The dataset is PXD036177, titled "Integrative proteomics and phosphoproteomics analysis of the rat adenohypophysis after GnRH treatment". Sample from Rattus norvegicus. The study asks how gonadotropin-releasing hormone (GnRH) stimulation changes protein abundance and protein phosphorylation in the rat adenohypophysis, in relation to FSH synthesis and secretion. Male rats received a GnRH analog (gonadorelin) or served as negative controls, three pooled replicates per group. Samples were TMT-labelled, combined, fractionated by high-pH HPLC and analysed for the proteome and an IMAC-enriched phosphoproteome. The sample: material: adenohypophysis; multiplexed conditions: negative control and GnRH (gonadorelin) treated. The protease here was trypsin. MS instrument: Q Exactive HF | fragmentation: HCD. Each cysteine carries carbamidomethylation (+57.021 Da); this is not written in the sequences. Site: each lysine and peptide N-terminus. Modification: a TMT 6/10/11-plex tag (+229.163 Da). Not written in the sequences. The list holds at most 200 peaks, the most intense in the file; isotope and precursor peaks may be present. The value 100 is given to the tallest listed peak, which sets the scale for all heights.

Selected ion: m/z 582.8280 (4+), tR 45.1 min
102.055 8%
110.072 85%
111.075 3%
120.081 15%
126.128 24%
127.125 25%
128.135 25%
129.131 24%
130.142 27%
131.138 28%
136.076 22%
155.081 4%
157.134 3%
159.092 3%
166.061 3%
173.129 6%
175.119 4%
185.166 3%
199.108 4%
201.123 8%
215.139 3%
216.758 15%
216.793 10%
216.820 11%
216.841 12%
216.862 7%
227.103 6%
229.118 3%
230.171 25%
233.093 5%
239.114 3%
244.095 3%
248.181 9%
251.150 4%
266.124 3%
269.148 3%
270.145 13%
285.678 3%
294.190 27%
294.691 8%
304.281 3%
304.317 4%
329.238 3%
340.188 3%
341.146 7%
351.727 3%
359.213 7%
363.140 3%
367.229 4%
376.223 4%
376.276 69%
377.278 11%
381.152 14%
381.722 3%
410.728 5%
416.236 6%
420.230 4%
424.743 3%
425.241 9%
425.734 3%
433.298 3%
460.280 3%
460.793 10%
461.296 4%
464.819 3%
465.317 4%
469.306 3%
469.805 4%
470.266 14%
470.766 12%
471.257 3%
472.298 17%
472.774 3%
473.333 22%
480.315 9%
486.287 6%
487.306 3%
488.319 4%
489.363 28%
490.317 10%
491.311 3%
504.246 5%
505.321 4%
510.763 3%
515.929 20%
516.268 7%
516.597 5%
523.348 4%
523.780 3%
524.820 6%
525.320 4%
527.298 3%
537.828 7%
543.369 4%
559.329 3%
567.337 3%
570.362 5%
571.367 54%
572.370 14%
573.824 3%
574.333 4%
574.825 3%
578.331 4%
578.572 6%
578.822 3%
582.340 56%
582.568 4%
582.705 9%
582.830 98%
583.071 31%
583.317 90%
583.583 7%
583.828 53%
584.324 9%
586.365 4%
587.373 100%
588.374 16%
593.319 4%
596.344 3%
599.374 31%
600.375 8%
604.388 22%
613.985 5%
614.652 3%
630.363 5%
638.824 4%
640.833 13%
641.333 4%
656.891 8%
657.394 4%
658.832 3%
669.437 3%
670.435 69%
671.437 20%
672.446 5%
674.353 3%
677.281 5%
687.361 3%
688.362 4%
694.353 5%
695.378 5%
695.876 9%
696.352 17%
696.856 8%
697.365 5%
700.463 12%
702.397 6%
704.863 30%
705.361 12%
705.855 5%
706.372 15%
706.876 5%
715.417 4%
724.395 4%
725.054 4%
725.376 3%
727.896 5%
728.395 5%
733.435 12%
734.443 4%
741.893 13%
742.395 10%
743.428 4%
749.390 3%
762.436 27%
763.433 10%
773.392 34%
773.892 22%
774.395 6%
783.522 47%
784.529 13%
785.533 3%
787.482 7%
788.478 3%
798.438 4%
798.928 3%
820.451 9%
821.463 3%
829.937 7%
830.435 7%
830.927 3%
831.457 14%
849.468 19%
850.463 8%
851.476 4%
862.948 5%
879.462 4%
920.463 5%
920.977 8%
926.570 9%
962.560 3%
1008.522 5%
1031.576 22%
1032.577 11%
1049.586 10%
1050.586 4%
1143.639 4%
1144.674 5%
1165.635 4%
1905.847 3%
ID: EIVVIHQDPEALEDIK and a sodium ion in place of a proton (+21.982 Da), position not fixed by the fragments
Certainty: 0.90
Runners-up: nothing close
Protein: Isoleucine--tRNA ligase, cytoplasmic (Iars1, F1LS86) | Taxon: Rattus norvegicus
Peak labels: 102.055 is immonium E | 110.072 is immonium H | 111.075 is immonium H iso1 | 126.128 is reporter ion | 127.125 is reporter ion | 128.135 is reporter ion | 129.131 is reporter ion | 130.142 is reporter ion | 131.138 is reporter ion | 199.108 is internal PE-CO | 201.123 is internal DI-CO | 227.103 is internal PE | 229.118 is internal DI | 230.171 is tag ion | 251.150 is internal IH | 266.124 is internal HQ | 294.190 is y3-NH3²⁺ | 294.691 is y3-NH3²⁺ iso1 | 359.213 is b1 | 376.276 is y1 | 377.278 is y1 iso1 | 460.793 is b6²⁺ | 461.296 is b6²⁺ iso1 | 472.298 is b2 | 489.363 is y2 | 515.929 is y11³⁺ | 516.268 is y11³⁺ iso1 | 524.820 is b7²⁺ | 525.320 is b7²⁺ iso1 | 543.369 is a3 | 571.367 is b3 | 572.370 is b3 iso1 | 578.331 is precursor-H2O⁴⁺ | 578.572 is precursor-NH3⁴⁺ | 578.822 is precursor-NH3⁴⁺ iso1 | 582.830 is precursor⁴⁺ | 593.319 is b8²⁺ | 604.388 is y3 | 640.833 is y9²⁺ | 641.333 is y9²⁺ iso1 | 670.435 is b4 | 671.437 is b4 iso1 | 672.446 is b4 iso2 | 696.352 is y10-NH3²⁺ | 696.856 is y10-NH3²⁺ iso1 | 697.365 is y10-NH3²⁺ iso2 | 704.863 is y10²⁺ | 705.361 is y10²⁺ iso1 | 706.372 is b10²⁺ | 706.876 is b10²⁺ iso1 | 715.417 is y4-H2O | 733.435 is y4 | 734.443 is y4 iso1 | 741.893 is b11²⁺ | 742.395 is b11²⁺ iso1 | 773.392 is y11²⁺ | 773.892 is y11²⁺ iso1 | 774.395 is y11²⁺ iso2 | 783.522 is b5 | 784.529 is b5 iso1 | 785.533 is b5 iso2 | 798.438 is b12²⁺ | 829.937 is y12²⁺ | 830.435 is y12²⁺ iso1 | 862.948 is b13²⁺ | 879.462 is y13²⁺ | 920.463 is b14²⁺ | 1143.639 is y8